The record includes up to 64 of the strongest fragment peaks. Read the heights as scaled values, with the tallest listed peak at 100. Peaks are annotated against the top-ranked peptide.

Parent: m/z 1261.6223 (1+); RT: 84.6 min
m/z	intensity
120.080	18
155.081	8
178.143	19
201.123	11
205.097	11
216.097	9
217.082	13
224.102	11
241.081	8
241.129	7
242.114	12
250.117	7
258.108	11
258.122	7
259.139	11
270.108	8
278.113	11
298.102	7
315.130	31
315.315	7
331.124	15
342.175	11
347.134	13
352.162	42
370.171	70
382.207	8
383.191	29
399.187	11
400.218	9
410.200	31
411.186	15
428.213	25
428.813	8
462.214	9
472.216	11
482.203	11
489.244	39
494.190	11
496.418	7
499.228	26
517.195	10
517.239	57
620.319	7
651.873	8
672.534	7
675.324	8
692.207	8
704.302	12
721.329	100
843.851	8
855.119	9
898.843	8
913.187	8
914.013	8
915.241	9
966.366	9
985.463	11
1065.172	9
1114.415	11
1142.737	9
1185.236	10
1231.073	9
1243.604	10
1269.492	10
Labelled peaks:
721.329  y6
370.171  internal PGSQ
517.239  internal PGSQF
352.162  y2
315.130  b3
428.213  b4
120.080  immonium F
704.302  y6-NH3
242.114  internal PGS
224.102  internal PGS-H2O
205.097  y1
258.108  b2
1243.604  precursor-H2O
400.218  a4
462.214  y3-H2O
Possible peptides:
* QEGLIPGSQFW (95%)
Modifications: none
Intensity explained: 44%
From protein: DNA mismatch repair protein Msh6 (MSH6, P52701)
Organism: Homo sapiens
Measured neutral mass: 1260.615 Da

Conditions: The material is from Homo sapiens. Recorded for this sample: strain: C8166; material: T cell line cells; treatment: HIV-1 IIIB infection; extract: HLA class I-bound peptides (W6/32 immunoprecipitation). The peptides were analyzed without enzymatic digestion. Instrument = Orbitrap Fusion Lumos.